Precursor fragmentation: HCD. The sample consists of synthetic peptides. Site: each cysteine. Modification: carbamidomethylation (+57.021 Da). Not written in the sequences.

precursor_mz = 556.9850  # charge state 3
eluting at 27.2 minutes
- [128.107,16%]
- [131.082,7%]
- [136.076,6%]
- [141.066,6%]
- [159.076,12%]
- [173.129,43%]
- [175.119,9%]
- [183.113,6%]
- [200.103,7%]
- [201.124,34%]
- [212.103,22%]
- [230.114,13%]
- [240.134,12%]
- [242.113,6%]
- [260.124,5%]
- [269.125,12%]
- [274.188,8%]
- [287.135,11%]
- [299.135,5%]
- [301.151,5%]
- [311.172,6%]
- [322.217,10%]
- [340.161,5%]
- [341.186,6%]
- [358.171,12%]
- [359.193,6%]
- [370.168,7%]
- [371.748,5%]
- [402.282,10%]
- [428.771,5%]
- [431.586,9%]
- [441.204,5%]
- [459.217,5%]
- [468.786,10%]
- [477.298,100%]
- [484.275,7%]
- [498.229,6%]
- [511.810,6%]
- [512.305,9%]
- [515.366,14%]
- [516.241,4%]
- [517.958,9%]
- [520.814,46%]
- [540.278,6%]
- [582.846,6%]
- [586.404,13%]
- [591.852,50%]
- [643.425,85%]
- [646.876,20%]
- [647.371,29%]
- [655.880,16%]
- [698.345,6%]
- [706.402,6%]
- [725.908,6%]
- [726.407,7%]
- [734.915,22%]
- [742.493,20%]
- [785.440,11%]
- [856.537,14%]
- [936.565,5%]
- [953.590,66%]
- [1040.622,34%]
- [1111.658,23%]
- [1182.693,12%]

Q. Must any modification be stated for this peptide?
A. No modification to report.

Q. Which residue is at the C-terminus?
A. Arginine (R)

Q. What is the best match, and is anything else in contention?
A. VTGTQAASPNVGALKVR
Assignment confidence: 99%

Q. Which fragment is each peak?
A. internal-TG-28 at 131.082, internal-TG-18 at 141.066, internal-TG at 159.076, a2 at 173.129, y1 at 175.119, b2-18 at 183.113, internal-QA at 200.103, b2 at 201.124, internal-PN at 212.103, internal-TQ at 230.114, b3-18 at 240.134, internal-TGT-18 at 242.113, internal-TGT at 260.124, internal-GTQ-18 at 269.125, y2 at 274.188, internal-GTQ at 287.135, internal-SPN at 299.135, internal-TQA at 301.151, internal-PNV at 311.172, y6^2 at 322.217, b4-18 at 341.186, internal-GTQA at 358.171, b4 at 359.193, y7^2 at 371.748, y3 at 402.282, y8^2 at 428.771, y9-17^2 at 468.786, y9^2 at 477.298, y10-18^2 at 511.810, y10-17^2 at 512.305, y4 at 515.366, y10^2 at 520.814, b6-18 at 540.278, y12-18^2 at 582.846, y5 at 586.404, y12^2 at 591.852, y6 at 643.425, y13-18^2 at 646.876, y13-17^2 at 647.371, y13^2 at 655.880, b8-18 at 698.345, y14^2 at 706.402, y15-18^2 at 725.908, y15-17^2 at 726.407, y15^2 at 734.915, y7 at 742.493, y16^2 at 785.440, y8 at 856.537, y9-17 at 936.565, y9 at 953.590, y10 at 1040.622, y11 at 1111.658, y12 at 1182.693

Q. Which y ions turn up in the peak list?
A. y1, y2, y3, y4, y5, y6, y7, y8, y9, y10, y11, y12, y13, y14, y15 and y16.

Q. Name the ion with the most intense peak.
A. m/z 477.298, ion y9^2, the last 9 residues (PNVGALKVR), charge 2+.

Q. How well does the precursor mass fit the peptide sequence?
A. Referenced to the computed m/z of 556.9846, the error is +0.8 ppm.